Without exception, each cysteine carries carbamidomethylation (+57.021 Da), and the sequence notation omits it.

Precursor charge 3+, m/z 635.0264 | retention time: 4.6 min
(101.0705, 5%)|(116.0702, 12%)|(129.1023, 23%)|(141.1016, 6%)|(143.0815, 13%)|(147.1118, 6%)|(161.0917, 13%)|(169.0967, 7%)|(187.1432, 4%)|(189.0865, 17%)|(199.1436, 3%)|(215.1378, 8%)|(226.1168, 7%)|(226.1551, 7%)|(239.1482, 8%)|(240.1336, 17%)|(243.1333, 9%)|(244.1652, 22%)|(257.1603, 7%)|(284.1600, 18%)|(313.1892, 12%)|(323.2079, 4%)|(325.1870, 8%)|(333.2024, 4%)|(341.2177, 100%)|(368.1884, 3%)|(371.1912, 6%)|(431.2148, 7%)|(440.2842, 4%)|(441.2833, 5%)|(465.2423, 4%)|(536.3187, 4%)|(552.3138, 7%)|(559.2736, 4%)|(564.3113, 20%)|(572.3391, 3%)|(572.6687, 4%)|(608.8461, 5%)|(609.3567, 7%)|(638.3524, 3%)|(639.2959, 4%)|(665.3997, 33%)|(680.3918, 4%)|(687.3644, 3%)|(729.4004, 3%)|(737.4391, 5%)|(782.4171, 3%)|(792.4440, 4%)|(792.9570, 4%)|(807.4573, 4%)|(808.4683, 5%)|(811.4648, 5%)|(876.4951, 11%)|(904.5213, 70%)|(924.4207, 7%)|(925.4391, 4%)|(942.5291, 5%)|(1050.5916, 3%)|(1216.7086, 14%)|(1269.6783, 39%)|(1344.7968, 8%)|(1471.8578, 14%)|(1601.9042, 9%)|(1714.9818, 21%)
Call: STLEQKPSKPAAPQVPPK - high, 99%
Mods: none
Calculated monoisotopic mass: 1902.0575 Da
Precursor mass error: -0.0 ppm
Intensity explained: 77%
Backbone bonds with an ion: 12 of 17
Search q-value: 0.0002
Precursor neutral mass: 1902.057 Da
Order not fixed by the main ion series: S1-T2, P7-K9, P13-Q14
Fragment matches: 101.0705 is immonium Q, 129.1023 is y1-H2O, 141.1016 is internal-PA-CO, 143.0815 is internal-AA, 147.1118 is y1, 161.0917 is a2, 169.0967 is internal-PA, 187.1432 is internal-TL-CO, 189.0865 is b2, 215.1378 is internal-TL, 226.1168 is internal-PQ, 226.1551 is y2-H2O, 240.1336 is internal-PAA, 243.1333 is internal-LE, 244.1652 is y2, 257.1603 is internal-QK, 284.1600 is b3-H2O, 313.1892 is internal-KPS, 323.2079 is y3-H2O, 325.1870 is internal-PQV, 333.2024 is y6(2+), 341.2177 is y3, 371.1912 is internal-LEQ, 431.2148 is b4, 440.2842 is y4, 441.2833 is internal-KPSK, 465.2423 is internal-PAAPQ, 552.3138 is internal-PSKPAA, 559.2736 is b5, 564.3113 is internal-PAAPQV, 608.8461 is y12(2+), 665.3997 is y6, 687.3644 is b6, 792.4440 is y15-H2O(2+), 807.4573 is y8, 904.5213 is y9, 1216.7086 is y12, 1344.7968 is y13, 1601.9042 is y15, 1714.9818 is y16

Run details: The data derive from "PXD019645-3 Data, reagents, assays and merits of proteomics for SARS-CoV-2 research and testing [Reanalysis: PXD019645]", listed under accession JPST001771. Sample details: material: cells. The digesting enzyme was trypsin. Spectra were acquired on Orbitrap Fusion Lumos.